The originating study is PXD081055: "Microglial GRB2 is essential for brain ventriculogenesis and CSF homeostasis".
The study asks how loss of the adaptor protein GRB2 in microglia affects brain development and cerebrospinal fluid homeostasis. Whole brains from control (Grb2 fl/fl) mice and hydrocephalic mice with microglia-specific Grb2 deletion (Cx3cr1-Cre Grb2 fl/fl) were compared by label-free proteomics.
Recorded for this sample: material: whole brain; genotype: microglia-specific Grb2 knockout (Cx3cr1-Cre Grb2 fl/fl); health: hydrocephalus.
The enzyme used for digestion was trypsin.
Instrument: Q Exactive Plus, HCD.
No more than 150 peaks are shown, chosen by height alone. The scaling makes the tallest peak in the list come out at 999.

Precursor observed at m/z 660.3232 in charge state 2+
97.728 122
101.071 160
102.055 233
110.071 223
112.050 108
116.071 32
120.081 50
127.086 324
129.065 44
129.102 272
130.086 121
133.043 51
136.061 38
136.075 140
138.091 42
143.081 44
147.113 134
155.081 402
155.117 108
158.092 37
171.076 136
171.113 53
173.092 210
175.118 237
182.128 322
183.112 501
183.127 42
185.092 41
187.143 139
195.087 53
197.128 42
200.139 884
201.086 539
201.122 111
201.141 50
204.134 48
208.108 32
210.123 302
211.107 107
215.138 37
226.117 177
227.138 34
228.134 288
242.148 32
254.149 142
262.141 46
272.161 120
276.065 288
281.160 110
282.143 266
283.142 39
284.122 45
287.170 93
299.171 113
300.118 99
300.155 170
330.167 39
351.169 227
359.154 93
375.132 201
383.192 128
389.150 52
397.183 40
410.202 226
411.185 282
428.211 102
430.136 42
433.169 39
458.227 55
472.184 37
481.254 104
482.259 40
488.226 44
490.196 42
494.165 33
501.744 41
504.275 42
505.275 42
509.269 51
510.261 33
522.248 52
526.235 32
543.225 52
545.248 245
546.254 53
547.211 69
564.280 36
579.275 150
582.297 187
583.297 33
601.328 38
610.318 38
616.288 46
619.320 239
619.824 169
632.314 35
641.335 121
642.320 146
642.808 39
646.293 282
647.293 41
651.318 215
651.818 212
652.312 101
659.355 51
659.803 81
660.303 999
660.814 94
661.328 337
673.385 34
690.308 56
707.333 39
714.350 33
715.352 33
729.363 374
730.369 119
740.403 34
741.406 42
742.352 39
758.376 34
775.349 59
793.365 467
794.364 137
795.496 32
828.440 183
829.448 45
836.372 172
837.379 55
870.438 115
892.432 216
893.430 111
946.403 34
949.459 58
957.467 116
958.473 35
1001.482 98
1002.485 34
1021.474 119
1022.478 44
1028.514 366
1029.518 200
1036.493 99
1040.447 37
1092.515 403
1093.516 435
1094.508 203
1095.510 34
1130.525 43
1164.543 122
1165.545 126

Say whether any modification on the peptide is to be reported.
Yes - oxidation on M10.

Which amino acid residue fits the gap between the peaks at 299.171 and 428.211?
The step is 129.040; glutamate (E) has residue mass 129.043 and matches it.

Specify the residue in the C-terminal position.
That is lysine (K).

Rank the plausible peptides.
QVAEVFTGHM[Oxidation]GK
Probability correct: 99%
Next best: -

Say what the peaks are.
101.071 (a1+) | 102.055 (imm. E) | 110.071 (imm. H) | 120.081 (imm. F) | 129.102 (y1-H2O+) | 130.086 (y1-NH3+) | 147.113 (y1+) | 200.139 (a2+) | 201.141 (a2+ 13C) | 204.134 (y2+) | 210.123 (b2-H2O+) | 211.107 (b2-NH3+) | 228.134 (b2+) | 281.160 (b3-H2O+) | 282.143 (b3-NH3+) | 287.170 (y3-CH4SO+) | 299.171 (b3+) | 300.155 (VAE internal) | 351.169 (y3+) | 397.183 (y7++) | 410.202 (b4-H2O+) | 411.185 (b4-NH3+) | 428.211 (b4+) | 481.254 (y5-CH4SO+) | 482.259 (y5-CH4SO+ 13C) | 488.226 (y4+) | 509.269 (b5-H2O+) | 545.248 (y5+) | 546.254 (y5+ 13C) | 582.297 (y6-CH4SO+) | 583.297 (y6-CH4SO+ 13C) | 646.293 (y6+) | 647.293 (y6+ 13C) | 651.318 (p-H2O++) | 651.818 (p-H2O++ 13C) | 729.363 (y7-CH4SO+) | 730.369 (y7-CH4SO+ 13C) | 758.376 (b7-NH3+) | 775.349 (y7-H2O+) | 793.365 (y7+) | 794.364 (y7+ 13C) | 828.440 (y8-CH4SO+) | 829.448 (y8-CH4SO+ 13C) | 892.432 (y8+) | 893.430 (y8+ 13C) | 1021.474 (y9+) | 1022.478 (y9+ 13C) | 1028.514 (y10-CH4SO+) | 1029.518 (y10-CH4SO+ 13C) | 1092.515 (y10+) | 1093.516 (y10+ 13C)

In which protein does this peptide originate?
ATP synthase F(1) complex catalytic subunit beta, mitochondrial (Atp5f1b, P56480), residues 469 to 480.